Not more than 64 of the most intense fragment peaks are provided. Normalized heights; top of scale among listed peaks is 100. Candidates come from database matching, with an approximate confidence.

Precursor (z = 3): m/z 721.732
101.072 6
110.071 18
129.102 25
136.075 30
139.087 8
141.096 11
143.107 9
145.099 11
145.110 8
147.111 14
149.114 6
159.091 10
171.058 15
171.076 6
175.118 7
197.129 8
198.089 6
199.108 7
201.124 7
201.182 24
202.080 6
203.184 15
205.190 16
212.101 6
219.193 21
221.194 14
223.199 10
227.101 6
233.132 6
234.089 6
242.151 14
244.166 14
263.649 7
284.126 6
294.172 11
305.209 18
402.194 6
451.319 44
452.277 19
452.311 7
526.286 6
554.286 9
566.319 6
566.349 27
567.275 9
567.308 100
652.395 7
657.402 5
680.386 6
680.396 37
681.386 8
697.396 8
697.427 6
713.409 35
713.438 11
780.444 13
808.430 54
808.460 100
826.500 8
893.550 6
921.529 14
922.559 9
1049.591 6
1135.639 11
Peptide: [iTRAQ8plex]-FDLQIQSSNLFDK[iTRAQ8plex]
Confidence in the match: near certain
Formula: C84[13C]14H155N23[15N]2O29 | Intensity explained: 43% | Cleavages seen: 10 of 12 | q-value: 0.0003 | Protein's organism: Felis catus | Precursor neutral mass: 2162.174 Da
Ions assigned:
101.072 6 imm(Q)
110.071 18 ?
129.102 25 ?
136.075 30 ?
139.087 8 ?
141.096 11 ?
143.107 9 ?
145.099 11 ?
145.110 8 ?
147.111 14 ?
149.114 6 ?
159.091 10 ?
171.058 15 ?
171.076 6 ?
175.118 7 ?
197.129 8 ?
198.089 6 ?
199.108 7 ?
201.124 7 ?
201.182 24 ?
202.080 6 int SN
203.184 15 ?
205.190 16 ?
212.101 6 ?
219.193 21 ?
221.194 14 ?
223.199 10 ?
227.101 6 ?
233.132 6 ?
234.089 6 ?
242.151 14 int LQ
244.166 14 ?
263.649 7 ?
284.126 6 ?
294.172 11 ?
305.209 18 ?
402.194 6 ?
451.319 44 y1
452.277 19 b1
452.311 7 ?
526.286 6 ?
554.286 9 ?
566.319 6 ?
566.349 27 y2
567.275 9 ?
567.308 100 b2
652.395 7 a3
657.402 5 ?
680.386 6 ?
680.396 37 b3
681.386 8 ?
697.396 8 ?
697.427 6 ?
713.409 35 y3
713.438 11 ?
780.444 13 ?
808.430 54 ?
808.460 100 b4
826.500 8 y4
893.550 6 ?
921.529 14 b5
922.559 9 ?
1049.591 6 b6
1135.639 11 ?

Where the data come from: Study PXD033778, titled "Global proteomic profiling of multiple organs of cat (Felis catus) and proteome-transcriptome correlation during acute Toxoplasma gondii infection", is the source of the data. The sample was taken from Felis catus. Experimental condition: time: 7 days post-infection. Protein digestion was performed with trypsin. Instrument of acquisition: TripleTOF 5600.